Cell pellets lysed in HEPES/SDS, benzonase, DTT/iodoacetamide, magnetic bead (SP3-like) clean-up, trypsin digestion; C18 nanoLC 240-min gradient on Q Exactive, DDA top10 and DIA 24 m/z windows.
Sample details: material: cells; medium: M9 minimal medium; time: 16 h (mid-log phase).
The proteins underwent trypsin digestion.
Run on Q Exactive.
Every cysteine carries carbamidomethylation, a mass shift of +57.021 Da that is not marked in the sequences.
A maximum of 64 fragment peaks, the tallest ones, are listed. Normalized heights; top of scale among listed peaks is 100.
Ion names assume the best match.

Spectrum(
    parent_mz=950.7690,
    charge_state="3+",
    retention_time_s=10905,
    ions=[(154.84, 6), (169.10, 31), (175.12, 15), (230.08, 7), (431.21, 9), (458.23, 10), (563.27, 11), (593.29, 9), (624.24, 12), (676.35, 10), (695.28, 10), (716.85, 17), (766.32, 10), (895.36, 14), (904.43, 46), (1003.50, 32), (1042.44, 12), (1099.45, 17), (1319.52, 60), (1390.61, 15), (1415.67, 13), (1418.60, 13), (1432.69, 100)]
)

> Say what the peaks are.
y1+ +R = 175.12; y4+ +EQM = 563.27; y5+ +L = 676.35; y7+ +NN = 904.43; y8+ +V = 1003.50; y12+ = 1432.69; y12++ = 716.85; b5+ = 624.24; b6+ +A = 695.28; b7+ +A = 766.32; b8+ +E = 895.36; b9+ +F = 1042.44; b10+ +G = 1099.45; b12+ +YG = 1319.52; b13+ +V = 1418.60; y12-NH3+ = 1415.67; a13+ = 1390.61; internal-PA = 169.10

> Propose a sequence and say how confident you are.
(-17.03)-QM(+15.99)LDHAAEFGYGVPAFNVNNLEQMR
Match probability: 99%

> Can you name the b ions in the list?
b5, b6, b7, b8, b9, b10, b12 and b13.

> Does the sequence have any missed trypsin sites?
None.

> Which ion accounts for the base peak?
It is y12+ at m/z 1432.69: the last 12 residues (PAFNVNNLEQMR), charge 1+.